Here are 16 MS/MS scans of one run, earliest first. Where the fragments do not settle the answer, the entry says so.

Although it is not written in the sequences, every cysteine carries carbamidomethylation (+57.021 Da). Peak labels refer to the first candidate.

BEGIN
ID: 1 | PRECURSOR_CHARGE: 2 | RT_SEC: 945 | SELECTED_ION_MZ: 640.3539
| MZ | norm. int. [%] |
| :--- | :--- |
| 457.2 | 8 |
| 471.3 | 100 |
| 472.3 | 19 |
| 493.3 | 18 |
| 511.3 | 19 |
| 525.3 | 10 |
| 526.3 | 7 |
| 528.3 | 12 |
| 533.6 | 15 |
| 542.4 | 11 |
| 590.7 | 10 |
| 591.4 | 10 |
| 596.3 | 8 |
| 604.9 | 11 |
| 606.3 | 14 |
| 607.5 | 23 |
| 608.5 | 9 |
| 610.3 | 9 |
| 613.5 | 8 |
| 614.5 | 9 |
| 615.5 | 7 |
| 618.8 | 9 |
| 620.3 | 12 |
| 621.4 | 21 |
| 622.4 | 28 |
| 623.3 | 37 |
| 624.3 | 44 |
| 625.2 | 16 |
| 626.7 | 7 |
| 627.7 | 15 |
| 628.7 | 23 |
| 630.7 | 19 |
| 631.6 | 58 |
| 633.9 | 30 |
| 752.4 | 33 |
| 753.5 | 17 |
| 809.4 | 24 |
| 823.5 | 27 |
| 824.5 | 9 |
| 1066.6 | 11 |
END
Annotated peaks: 457.2 is b4 | 471.3 is y4 | 472.3 is y4 isotope | 511.3 is b5-17 | 525.3 is y5-17 | 528.3 is b5 | 542.4 is y5 | 622.4 is y6-17 | 623.3 is b6-18 | 624.3 is b6-17 | 625.2 is b6-17 isotope | 631.6 is precursor-18(2+) | 752.4 is y7 | 753.5 is y7 isotope | 809.4 is b8 | 823.5 is y8 | 824.5 is y8 isotope | 1066.6 is y10
Best candidate: VNN(+0.98)QALPAPVQK
Chance of being right: 70%
Other possibilities: VN(+0.98)NQALPAPVQK - 15%; VNNQ(+0.98)ALPAPVQK - 10%
Localization is not certain.

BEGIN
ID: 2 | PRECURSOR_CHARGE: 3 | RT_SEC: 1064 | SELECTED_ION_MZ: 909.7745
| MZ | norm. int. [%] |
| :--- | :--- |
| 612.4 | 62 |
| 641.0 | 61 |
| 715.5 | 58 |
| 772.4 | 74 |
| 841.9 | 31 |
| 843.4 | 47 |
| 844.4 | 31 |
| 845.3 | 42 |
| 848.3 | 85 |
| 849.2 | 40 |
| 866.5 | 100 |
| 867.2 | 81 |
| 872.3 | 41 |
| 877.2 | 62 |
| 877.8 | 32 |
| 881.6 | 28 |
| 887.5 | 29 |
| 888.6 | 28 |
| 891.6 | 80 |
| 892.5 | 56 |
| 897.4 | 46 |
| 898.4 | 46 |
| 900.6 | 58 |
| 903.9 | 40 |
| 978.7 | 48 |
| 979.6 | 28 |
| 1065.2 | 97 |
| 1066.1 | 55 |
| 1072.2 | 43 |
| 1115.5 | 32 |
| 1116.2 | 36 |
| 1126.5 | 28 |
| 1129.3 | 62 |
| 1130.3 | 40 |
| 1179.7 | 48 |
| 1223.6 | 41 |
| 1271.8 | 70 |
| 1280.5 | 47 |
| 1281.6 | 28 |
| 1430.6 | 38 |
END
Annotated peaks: 772.4 is y8 | 843.4 is y9 | 844.4 is y9 isotope | 848.3 is y28(3+) | 867.2 is y29(3+) | 872.3 is y19(2+) | 903.9 is precursor-18(3+) | 978.7 is b22(2+) | 1072.2 is y23(2+) | 1115.5 is y24(2+) | 1126.5 is y12 | 1179.7 is y26(2+) | 1223.6 is y13 | 1271.8 is y28(2+) | 1280.5 is y14 | 1281.6 is y14 isotope
Best candidate: QGPSGASGERGPP(+15.99)GPVGPP(+15.99)GLAGPP(+15.99)GESGR
Chance of being right: 30%
Other possibilities: another sequence or form - 70%

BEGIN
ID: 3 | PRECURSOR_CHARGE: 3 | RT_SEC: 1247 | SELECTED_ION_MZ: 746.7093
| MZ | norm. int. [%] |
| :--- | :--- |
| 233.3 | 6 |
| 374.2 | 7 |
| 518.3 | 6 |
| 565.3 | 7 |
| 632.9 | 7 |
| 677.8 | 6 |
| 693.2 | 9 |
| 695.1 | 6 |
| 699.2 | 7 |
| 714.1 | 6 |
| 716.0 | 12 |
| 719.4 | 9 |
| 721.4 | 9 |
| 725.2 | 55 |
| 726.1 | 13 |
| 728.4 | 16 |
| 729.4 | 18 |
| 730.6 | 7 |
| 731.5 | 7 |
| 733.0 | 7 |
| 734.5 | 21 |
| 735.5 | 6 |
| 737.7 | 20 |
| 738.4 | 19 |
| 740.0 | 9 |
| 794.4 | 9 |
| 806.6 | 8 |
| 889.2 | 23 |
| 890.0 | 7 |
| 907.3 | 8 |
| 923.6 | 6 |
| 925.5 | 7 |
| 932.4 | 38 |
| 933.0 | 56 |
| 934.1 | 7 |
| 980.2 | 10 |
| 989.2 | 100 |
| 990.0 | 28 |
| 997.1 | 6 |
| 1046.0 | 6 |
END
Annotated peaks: 233.3 is a2 | 374.2 is b3 | 518.3 is b5 | 728.4 is y6-17 | 889.2 is y16(2+) | 932.4 is y17(2+) or b17(2+) | 980.2 is y18-18(2+) | 989.2 is y18(2+)
Best candidate: M(+15.99)IISGTTAHFSSKDELQEVK via the M+1 peak
Chance of being right: 80%
Other possibilities: another sequence or form - 20%

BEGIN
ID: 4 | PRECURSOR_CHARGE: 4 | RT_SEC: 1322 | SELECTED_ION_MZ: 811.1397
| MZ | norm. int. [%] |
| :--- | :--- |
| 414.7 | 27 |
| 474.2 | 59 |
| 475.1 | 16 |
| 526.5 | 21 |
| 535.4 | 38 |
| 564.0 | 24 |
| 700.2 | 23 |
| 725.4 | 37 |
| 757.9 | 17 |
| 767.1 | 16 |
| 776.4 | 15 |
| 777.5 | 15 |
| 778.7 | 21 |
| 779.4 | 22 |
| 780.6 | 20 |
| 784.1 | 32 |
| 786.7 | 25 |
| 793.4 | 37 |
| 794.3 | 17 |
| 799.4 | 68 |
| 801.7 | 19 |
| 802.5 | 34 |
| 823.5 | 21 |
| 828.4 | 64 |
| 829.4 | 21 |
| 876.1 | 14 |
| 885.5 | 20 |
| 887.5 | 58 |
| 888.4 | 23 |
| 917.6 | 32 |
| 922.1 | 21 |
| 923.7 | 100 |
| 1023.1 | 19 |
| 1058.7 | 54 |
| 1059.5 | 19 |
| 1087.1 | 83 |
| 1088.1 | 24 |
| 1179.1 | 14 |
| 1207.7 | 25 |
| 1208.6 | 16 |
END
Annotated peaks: none
Best candidate: unassigned

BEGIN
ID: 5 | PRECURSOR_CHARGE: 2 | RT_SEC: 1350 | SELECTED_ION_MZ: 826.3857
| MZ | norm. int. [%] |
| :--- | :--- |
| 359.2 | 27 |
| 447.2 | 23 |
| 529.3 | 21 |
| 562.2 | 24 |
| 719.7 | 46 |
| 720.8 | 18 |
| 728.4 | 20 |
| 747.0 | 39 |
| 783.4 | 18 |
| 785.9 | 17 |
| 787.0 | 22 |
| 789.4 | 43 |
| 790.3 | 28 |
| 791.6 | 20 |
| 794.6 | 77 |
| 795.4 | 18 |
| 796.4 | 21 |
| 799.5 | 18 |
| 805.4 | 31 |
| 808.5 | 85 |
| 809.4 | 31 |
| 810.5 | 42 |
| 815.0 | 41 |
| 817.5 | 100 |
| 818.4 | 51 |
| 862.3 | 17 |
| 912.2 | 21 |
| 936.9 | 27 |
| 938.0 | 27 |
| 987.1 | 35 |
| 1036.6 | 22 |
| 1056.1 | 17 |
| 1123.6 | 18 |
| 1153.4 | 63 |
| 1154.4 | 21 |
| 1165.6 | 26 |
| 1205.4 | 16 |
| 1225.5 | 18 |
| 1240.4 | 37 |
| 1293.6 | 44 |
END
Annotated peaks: 447.2 is y4 | 562.2 is y5 | 719.7 is y12(2+) | 789.4 is y7 | 790.3 is y7 isotope | 862.3 is b7
Best candidate: VNCIEM(+15.99)VNLDGSQR via the M+1 peak
Chance of being right: 20%
Other possibilities: VNCIEM(+15.99)VN(+0.98)LDGSQR - 15%; another sequence or form - 65%
The 1 Da shift has two readings: isotope or deamidation.

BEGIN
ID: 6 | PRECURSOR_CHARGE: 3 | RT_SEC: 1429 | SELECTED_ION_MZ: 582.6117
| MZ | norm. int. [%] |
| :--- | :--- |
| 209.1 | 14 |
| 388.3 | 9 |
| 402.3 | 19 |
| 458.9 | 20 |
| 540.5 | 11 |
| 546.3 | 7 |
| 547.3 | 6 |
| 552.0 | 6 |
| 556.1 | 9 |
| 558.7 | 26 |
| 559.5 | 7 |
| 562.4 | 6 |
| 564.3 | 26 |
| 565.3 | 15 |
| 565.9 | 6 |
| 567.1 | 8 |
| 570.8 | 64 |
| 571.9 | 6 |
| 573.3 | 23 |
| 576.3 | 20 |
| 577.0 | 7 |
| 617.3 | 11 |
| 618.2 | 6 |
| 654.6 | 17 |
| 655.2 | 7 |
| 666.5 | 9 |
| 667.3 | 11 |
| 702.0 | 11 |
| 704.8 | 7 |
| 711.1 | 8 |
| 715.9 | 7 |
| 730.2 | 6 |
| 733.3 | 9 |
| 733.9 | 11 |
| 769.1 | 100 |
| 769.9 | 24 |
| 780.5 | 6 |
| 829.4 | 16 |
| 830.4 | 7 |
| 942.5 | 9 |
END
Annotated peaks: 209.1 is b2 | 402.3 is b7(2+) | 458.9 is b8(2+) | 540.5 is y8(2+) or b9(2+) | 558.7 is y13(3+) | 576.3 is precursor-18(3+) | 666.5 is y5 or b6 | 733.3 is y11(2+) | 769.1 is y12(2+) | 829.4 is y6 | 830.4 is y6 isotope | 942.5 is y7
Best candidate: AHAEAWHLYNDVYR via the M+1 peak
Chance of being right: 99%
PTMs: none | Explained intensity: 44% | Backbone bonds with an ion: 5 of 13 | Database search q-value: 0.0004

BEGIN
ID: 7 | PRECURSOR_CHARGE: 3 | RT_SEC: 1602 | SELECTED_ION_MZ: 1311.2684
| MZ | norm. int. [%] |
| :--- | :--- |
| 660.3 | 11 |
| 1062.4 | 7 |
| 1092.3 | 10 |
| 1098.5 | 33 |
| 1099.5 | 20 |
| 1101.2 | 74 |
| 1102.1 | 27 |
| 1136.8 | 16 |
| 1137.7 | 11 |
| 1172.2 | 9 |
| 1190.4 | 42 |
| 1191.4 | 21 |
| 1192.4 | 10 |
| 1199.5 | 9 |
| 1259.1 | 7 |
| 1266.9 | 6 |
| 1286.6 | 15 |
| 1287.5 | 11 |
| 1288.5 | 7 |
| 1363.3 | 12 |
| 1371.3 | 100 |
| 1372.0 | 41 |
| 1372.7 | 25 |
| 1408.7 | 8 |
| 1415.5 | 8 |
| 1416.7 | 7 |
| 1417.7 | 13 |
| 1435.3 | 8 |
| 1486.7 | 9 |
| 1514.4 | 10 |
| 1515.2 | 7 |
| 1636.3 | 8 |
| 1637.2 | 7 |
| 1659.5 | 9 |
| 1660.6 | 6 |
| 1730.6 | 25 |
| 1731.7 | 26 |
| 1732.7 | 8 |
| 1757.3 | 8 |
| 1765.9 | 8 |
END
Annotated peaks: 660.3 is y6 | 1062.4 is b10 | 1098.5 is y10 | 1099.5 is y10 isotope | 1101.2 is y21(2+) | 1136.8 is y22(2+) | 1172.2 is y23(2+) | 1190.4 is b11 | 1191.4 is b11 isotope | 1199.5 is y11 | 1286.6 is y12 | 1371.3 is y27(2+) | 1415.5 is y13 | 1416.7 is y13 isotope | 1435.3 is y28(2+) | 1486.7 is y14 | 1514.4 is y30(2+) | 1636.3 is b32(2+) | 1659.5 is b16 | 1660.6 is b16 isotope | 1730.6 is b17 | 1731.7 is b17 isotope | 1765.9 is b35(2+)
Best candidate: SSEKDEDLSAQPGDEAAPTGTETQAESTPEVISATPER via the M+1 peak
Chance of being right: 90%
PTMs: none | Explained intensity: 69% | Backbone bonds with an ion: 13 of 37 | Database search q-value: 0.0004

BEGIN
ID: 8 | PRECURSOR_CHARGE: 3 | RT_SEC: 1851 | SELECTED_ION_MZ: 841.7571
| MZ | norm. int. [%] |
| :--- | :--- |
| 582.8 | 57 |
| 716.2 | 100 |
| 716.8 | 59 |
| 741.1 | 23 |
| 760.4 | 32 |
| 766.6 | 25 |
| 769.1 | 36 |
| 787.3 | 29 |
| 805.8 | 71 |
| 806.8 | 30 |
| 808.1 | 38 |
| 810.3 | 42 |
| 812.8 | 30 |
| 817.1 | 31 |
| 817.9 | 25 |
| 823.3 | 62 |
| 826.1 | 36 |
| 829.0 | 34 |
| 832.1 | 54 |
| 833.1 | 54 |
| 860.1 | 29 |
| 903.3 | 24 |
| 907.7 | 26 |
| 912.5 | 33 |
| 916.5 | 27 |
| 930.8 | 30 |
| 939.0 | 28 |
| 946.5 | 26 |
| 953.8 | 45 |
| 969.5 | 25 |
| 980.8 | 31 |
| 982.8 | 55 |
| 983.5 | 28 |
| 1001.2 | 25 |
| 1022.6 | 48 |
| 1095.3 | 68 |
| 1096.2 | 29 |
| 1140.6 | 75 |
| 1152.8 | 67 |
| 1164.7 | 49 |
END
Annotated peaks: 582.8 is y11(2+) | 787.3 is b7 | 916.5 is y17-17(2+) or y17-18(2+) | 982.8 is y18(2+) | 1095.3 is y20(2+) | 1152.8 is y21(2+) | 1164.7 is y11
Best candidate: AM(+15.99)DPQDLQNTEVPIATTANLVHK via the M+1 peak
Chance of being right: 60%
Other possibilities: another sequence or form - 40%

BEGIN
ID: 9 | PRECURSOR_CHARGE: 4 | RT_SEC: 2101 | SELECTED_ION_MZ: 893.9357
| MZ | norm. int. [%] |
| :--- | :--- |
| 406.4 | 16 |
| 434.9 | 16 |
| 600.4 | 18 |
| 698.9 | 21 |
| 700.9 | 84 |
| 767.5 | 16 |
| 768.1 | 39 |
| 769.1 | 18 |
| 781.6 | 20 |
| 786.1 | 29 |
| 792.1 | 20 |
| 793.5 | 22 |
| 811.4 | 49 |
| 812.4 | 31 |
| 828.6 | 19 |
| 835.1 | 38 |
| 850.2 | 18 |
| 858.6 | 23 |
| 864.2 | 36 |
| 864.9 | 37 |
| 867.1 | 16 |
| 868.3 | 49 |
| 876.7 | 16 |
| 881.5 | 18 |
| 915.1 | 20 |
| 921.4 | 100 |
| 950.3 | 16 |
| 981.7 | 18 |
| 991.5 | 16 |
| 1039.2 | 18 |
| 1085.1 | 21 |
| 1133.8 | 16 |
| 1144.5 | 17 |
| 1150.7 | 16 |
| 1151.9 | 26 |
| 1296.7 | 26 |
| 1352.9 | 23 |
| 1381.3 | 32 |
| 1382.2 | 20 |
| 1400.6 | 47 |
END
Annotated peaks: 406.4 is y7(2+) | 434.9 is y8(2+) | 600.4 is y5 | 767.5 is b15(2+) | 811.4 is y7 | 812.4 is y7 isotope | 864.9 is b26(3+) | 868.3 is y8 | 921.4 is b28(3+) | 981.7 is y9 | 991.5 is b30(3+) | 1352.9 is b27(2+) | 1381.3 is b28(2+) | 1400.6 is b14-18
Best candidate: QDHGVIVSGPSEDPDLAGGHGPYSFALGPNPTVQR via the M+1 peak
Chance of being right: 60%
Other possibilities: another sequence or form - 40%

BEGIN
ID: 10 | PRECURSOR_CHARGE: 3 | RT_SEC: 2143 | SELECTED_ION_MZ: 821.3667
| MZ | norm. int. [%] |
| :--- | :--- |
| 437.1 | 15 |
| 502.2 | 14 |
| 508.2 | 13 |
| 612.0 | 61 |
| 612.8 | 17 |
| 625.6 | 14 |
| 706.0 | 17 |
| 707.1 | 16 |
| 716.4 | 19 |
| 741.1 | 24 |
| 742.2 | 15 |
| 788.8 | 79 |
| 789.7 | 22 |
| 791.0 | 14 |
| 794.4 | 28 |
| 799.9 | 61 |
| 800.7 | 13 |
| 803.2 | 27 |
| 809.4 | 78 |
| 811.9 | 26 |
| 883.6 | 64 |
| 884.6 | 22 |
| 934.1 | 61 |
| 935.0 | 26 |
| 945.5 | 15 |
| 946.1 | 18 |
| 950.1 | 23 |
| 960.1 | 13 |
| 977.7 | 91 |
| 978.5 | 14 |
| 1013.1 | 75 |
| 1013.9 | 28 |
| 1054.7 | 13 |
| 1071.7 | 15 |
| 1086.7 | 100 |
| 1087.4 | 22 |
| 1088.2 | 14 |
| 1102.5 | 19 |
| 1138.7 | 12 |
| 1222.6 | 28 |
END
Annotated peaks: 437.1 is b3 | 508.2 is b4 | 625.6 is y11(2+) | 716.4 is y6 | 741.1 is y13(2+) | 883.6 is y16(2+) | 934.1 is y17(2+) | 977.7 is y18(2+) | 1013.1 is y19(2+) | 1086.7 is y20(2+) | 1102.5 is y10
Best candidate: CEM(+15.99)ASTGEVACFGESIHTAFLK via the M+1 peak
Chance of being right: 90%
PTMs: oxidation on M3 | Explained intensity: 40% | Backbone bonds with an ion: 9 of 21 | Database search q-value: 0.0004

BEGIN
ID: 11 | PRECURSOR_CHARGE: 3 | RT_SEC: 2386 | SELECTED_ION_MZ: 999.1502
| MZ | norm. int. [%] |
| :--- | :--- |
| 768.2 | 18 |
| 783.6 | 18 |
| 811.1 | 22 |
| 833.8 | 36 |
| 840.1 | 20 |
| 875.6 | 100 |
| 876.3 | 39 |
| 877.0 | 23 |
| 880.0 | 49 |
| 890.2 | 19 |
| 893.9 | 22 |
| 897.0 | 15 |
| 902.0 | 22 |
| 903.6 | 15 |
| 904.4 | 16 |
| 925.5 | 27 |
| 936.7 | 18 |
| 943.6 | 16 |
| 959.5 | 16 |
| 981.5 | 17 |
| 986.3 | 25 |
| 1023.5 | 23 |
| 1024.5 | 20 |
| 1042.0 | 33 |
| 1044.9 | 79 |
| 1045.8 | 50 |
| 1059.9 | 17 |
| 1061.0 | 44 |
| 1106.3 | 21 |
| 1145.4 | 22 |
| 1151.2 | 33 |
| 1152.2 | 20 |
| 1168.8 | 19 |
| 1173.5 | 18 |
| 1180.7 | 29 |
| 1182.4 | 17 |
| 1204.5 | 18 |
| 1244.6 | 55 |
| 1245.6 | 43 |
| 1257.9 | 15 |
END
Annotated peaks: 783.6 is y14(2+) | 875.6 is y16(2+) | 936.7 is b17(2+) | 986.3 is b18(2+) | 1023.5 is y9 | 1145.4 is b10 or b21(2+) | 1244.6 is b11 | 1245.6 is b11 isotope
Best candidate: KEELGELFAQVPSQGEEVGDM(+15.99)DLSIEK via the M+2 peak
Chance of being right: 60%
Other possibilities: another sequence or form - 40%

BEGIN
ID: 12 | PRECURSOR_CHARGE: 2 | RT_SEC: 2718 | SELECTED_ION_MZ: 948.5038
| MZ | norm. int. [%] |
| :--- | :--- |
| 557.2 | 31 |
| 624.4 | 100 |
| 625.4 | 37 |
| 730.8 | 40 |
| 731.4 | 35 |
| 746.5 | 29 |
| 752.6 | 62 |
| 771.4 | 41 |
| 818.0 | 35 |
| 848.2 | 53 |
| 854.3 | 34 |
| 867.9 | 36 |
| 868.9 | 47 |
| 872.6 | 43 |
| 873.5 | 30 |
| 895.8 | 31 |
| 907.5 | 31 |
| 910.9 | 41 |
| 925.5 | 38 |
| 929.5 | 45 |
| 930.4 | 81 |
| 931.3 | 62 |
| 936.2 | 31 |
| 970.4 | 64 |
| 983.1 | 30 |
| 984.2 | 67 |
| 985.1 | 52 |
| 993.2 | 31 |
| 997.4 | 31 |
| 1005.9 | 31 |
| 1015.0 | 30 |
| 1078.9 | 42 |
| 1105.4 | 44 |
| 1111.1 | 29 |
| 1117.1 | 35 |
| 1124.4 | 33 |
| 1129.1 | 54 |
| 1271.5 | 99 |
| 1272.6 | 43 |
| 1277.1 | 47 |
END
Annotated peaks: 624.4 is y6 | 625.4 is y6 isotope | 771.4 is y7 | 925.5 is b8 | 970.4 is y9
Best candidate: TAYEISFLAQM(+15.99)PPLGLK via the M+1 peak
Chance of being right: 45%
Other possibilities: another sequence or form - 55%

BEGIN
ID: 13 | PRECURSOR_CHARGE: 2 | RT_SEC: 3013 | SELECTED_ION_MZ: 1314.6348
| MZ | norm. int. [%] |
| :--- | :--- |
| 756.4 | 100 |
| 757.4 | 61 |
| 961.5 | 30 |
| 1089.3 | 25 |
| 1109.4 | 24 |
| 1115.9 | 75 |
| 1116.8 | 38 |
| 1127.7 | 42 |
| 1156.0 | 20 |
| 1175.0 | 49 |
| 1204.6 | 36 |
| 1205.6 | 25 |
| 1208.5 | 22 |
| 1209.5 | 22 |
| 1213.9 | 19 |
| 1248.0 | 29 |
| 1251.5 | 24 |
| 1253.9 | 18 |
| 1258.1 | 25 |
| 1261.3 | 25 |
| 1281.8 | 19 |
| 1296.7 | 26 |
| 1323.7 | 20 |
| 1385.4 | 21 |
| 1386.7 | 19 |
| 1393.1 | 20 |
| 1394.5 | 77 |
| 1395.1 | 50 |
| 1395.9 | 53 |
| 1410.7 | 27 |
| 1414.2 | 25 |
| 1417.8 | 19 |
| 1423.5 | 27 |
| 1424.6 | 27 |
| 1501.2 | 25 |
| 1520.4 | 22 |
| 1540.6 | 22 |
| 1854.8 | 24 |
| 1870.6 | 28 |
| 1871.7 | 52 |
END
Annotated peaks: 756.4 is y6 | 757.4 is y6 isotope | 1089.3 is y9-18 | 1208.5 is y10 | 1423.5 is y12 | 1424.6 is y12 isotope | 1870.6 is b17
Best candidate: NSSLAEFVQNLSQTM(+15.99)GFPQDQIR via the M+2 peak
Chance of being right: 10%
Other possibilities: AHQLPLPPGCGRDGAPCSSPGGRQR - 5%; NSSLAEFVQN(+0.98)LSQTM(+15.99)GFPQDQIR via the M+1 peak - 5%; another sequence or form - 80%

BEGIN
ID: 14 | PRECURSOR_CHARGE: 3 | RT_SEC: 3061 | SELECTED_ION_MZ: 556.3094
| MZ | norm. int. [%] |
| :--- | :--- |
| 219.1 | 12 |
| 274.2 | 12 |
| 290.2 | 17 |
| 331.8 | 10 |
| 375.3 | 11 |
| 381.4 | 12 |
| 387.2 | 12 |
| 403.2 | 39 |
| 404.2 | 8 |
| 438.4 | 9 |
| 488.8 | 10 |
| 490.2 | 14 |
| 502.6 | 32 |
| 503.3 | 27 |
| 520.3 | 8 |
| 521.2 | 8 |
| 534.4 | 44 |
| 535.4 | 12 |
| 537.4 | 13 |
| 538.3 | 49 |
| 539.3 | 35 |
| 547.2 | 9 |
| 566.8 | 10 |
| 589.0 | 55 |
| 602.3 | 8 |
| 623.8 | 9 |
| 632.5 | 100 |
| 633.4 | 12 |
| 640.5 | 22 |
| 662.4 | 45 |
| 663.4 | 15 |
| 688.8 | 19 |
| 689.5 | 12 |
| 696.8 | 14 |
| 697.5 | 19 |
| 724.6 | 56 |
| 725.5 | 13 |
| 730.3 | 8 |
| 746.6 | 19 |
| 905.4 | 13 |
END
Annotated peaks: 219.1 is b2 | 274.2 is y2 | 290.2 is b3 | 331.8 is y5(2+) | 381.4 is y6(2+) | 387.2 is y3 | 403.2 is b4 | 404.2 is b4 isotope | 438.4 is y7(2+) | 490.2 is b5 | 502.6 is b10(2+) | 534.4 is y4 | 535.4 is y4 isotope | 547.2 is b6 | 566.8 is b11(2+) | 589.0 is y10(2+) | 632.5 is y11(2+) | 640.5 is b12(2+) | 662.4 is y5 | 663.4 is y5 isotope | 688.8 is y12(2+) | 696.8 is b13(2+) | 724.6 is y13(2+) | 746.6 is b14(2+) | 905.4 is b9
Best candidate: AFAISGPFNVQFLVR via the M+1 peak
Chance of being right: 99%
PTMs: none | Explained intensity: 72% | Backbone bonds with an ion: 12 of 14 | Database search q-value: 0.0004

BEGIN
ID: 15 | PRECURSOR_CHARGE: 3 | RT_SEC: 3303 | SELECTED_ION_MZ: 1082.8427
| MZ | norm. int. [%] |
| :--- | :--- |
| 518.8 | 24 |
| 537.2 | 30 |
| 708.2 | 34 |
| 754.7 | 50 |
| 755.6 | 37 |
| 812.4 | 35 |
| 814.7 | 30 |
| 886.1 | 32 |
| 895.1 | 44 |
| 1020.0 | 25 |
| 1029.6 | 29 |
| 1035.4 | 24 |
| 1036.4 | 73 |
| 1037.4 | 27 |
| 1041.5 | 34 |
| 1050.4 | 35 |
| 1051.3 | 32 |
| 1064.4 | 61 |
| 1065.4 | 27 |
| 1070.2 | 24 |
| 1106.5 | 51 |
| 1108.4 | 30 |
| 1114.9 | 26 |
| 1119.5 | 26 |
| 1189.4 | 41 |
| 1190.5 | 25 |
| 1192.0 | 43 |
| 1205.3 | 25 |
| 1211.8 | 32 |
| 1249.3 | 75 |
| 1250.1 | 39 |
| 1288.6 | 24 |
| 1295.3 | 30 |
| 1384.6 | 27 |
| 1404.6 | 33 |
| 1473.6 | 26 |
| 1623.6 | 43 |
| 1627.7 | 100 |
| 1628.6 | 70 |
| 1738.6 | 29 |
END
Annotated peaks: 518.8 is y10(2+) | 754.7 is y14(2+) | 812.4 is y15(2+) | 886.1 is y16(2+) | 1036.4 is y10 | 1037.4 is y10 isotope | 1106.5 is y20(2+) | 1404.6 is b12 | 1623.6 is y15
Best candidate: NPVNYFAEVEQLAFDPNNM(+15.99)PPGIEPSPDK via the M+1 peak
Chance of being right: 50%
Other possibilities: NPVNYFAEVEQLAFDP(+15.99)NNMPPGIEPSPDK via the M+1 peak - 10%; another sequence or form - 40%
Localization is not certain.

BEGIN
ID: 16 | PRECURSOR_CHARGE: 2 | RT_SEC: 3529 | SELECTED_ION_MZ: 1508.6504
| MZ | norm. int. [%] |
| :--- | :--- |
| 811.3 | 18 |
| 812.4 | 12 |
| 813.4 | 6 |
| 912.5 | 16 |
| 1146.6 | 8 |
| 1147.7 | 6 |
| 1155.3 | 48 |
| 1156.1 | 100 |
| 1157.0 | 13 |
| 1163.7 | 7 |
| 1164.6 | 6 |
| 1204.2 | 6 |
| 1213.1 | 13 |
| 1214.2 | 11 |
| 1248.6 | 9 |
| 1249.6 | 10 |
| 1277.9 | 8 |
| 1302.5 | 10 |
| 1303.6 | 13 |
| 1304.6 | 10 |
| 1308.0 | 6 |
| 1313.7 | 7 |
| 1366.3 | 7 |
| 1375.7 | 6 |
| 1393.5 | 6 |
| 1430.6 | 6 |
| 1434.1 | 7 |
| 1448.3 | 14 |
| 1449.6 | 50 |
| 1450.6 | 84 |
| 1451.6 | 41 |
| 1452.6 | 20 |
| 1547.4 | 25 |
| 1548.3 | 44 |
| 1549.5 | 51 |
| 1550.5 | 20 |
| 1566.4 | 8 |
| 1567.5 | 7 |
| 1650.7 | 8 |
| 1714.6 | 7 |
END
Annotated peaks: 811.3 is y7 | 812.4 is y7 isotope | 912.5 is y8 | 1146.6 is y20-18(2+) | 1155.3 is y20(2+) | 1213.1 is y21(2+) | 1248.6 is y22(2+) | 1303.6 is y11 | 1304.6 is y11 isotope | 1366.3 is b12 | 1450.6 is y12 | 1451.6 is y12 isotope | 1548.3 is b14-18 | 1549.5 is y13 | 1550.5 is y13 isotope | 1566.4 is b14 | 1567.5 is b14 isotope | 1650.7 is y14
Best candidate: CCAEADPPACYATVFDQ(+0.98)FTPLVEEPK
Chance of being right: 75%
Other possibilities: another sequence or form - 25%

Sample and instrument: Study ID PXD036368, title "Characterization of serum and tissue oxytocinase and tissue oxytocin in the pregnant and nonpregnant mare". The sample originates from Equus caballus. Enzyme used for proteolysis: trypsin. Recorded on Orbitrap Fusion. The fragment scans are low resolution (about ±0.5 m/z).